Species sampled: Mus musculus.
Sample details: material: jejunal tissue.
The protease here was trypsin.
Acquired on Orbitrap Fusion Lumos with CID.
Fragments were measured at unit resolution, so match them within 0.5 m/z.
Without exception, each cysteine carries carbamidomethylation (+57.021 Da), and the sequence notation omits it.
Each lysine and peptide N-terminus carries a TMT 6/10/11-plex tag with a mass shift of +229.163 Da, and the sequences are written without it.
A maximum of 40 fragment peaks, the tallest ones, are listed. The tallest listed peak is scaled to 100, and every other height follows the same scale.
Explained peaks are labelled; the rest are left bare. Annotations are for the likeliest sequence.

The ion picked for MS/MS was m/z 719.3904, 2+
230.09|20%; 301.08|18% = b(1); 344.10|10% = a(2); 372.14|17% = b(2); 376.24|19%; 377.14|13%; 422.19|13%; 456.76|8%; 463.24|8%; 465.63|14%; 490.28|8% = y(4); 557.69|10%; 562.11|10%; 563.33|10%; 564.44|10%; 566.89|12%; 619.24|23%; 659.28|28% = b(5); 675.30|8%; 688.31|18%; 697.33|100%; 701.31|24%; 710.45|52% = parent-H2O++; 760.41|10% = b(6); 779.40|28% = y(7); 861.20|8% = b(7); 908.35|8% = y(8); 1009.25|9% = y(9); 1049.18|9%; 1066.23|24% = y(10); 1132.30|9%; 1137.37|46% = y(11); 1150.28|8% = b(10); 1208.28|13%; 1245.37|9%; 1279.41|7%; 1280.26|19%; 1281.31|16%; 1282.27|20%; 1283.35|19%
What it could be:
#1 AAGTETTSTTLR: 99%
Molecular formula: C56[13C]4H105N16[15N]O23
Error: -0.8 ppm
Matched intensity: 38%
Backbone bonds with an ion: 9 of 11
Neutral mass: 1436.766 Da